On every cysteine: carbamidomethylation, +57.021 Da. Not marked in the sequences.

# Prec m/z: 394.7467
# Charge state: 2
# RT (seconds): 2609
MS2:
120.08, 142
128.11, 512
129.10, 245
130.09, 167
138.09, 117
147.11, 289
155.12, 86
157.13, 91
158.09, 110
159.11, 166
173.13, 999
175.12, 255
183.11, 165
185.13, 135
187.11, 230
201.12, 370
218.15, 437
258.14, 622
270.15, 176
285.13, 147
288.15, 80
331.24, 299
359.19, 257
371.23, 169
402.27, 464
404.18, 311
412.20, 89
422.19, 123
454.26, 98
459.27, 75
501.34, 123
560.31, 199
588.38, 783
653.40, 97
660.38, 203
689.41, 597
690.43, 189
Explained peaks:
147.11 y1
218.15 y2
331.24 y3
402.27 y4
501.34 y5
588.38 y6
689.41 y7
201.12 b2
288.15 b3
129.10 y1-18
130.09 y1-17
183.11 b2-18
270.15 b3-18
173.13 a2
157.13 internal AL-28
159.11 internal SV-28
185.13 internal AL
187.11 internal SV
258.14 internal SVA
359.19 internal TSVA
Interpretation: VTSVALAK
Est. probability: 99%
Modified residues: none
Elemental formula: C35H65N9O11
Calculated mass: 787.4804 Da
Explained intensity: 70%
Observed mass: 787.479 Da
Residues the ladder does not order: none

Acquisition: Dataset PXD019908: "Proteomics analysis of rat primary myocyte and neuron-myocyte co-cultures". Species: Rattus norvegicus. The study asks how sympathetic neurons affect cardiomyocyte network dynamics and conduction, using neonatal rat cardiomyocyte monocultures and sympathetic stellate neuron–cardiomyocyte co-cultures. Label-free proteomics compared co-cultures with myocyte monocultures. Only the co-culture runs are in this set. The proteins underwent trypsin digestion. Instrument | Q Exactive.